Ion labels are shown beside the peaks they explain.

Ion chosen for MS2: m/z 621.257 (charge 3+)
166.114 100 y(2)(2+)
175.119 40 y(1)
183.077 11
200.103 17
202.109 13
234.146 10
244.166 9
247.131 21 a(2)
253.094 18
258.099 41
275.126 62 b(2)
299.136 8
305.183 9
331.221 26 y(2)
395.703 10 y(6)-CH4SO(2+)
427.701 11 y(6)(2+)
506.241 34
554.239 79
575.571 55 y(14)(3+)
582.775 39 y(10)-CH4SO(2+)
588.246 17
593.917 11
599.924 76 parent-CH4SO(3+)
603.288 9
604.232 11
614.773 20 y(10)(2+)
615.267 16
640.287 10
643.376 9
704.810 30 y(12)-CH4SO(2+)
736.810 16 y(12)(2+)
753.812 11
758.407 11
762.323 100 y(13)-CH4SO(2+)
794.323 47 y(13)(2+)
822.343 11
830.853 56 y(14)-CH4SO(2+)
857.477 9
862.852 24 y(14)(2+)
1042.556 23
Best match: HHDEDGSTENFM[Oxidation]DRR (prob. 0.99)
Formula: C73H108N26O30S
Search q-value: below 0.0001
Order not shown by the fragments: E4-D5, G6-E9, N10-D13

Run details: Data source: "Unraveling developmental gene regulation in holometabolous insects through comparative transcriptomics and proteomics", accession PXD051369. organism=Bombyx mori. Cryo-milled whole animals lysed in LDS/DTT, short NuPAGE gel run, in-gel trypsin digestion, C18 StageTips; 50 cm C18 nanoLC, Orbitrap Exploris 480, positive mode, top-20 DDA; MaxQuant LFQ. Sample conditions: material: whole animal; time: pupa, day 3 post-pupation; stage: pupa. The enzyme used for digestion was trypsin. Fragmentation was carried out by HCD, with Orbitrap Exploris 480 as the instrument.